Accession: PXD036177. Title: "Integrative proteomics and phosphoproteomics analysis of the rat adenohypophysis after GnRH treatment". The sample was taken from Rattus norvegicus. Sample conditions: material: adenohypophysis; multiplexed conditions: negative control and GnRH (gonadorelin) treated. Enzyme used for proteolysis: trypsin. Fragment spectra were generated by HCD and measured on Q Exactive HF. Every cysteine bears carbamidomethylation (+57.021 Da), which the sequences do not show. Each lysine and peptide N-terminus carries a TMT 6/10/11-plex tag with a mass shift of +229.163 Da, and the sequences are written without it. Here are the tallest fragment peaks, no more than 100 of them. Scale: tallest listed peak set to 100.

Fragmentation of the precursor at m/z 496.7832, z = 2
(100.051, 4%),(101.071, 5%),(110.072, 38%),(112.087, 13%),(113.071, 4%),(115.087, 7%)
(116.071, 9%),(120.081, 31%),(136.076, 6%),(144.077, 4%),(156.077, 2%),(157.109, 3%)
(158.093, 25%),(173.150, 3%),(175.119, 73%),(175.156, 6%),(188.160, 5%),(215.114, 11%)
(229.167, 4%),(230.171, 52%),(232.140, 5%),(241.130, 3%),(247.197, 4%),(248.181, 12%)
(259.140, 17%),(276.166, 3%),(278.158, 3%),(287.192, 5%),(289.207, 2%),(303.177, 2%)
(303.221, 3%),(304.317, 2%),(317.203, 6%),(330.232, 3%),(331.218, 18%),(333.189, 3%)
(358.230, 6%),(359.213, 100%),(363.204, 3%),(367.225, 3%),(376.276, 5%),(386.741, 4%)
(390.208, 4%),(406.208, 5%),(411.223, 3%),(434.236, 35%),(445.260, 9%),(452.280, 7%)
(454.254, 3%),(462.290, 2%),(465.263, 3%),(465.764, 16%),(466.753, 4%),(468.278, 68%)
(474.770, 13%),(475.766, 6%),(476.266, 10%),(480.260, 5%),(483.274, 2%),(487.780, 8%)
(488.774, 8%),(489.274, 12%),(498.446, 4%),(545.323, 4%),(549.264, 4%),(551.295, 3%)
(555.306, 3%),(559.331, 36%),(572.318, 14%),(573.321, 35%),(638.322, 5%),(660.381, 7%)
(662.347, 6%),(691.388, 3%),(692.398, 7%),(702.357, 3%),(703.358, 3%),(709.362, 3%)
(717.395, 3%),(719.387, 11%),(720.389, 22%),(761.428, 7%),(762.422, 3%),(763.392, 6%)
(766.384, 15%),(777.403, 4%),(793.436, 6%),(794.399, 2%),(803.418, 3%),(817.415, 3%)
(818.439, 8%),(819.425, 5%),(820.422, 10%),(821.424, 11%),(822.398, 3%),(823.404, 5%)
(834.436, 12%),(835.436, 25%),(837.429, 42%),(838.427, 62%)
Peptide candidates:
1. TLDTTGR [99%]
Molecular formula: C38[13C]4H74N11[15N]O15
Matched intensity: 27%
Backbone bonds with an ion: 6 of 6
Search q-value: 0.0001
Protein match: Carnitine O-palmitoyltransferase 1, liver isoform (Cpt1a, P32198)
Residues: 90-96
Measured neutral mass: 991.552 Da
Stretches of unproven order: none
Peaks accounted for: 175.119 -> y1+, 230.171 -> whole tag, 559.331 -> b3+, 434.236 -> y4+, 158.093 -> y1-NH3+, 331.218 -> b1+, 112.087 -> R-NH3 immonium, 215.114 -> y2-NH3+, 487.780 -> parent-H2O++, 660.381 -> b4+, 761.428 -> b5+, 662.347 -> y6+, 232.140 -> y2+, 549.264 -> y5+, 303.221 -> a1+, 157.109 -> y1-H2O+, 333.189 -> y3+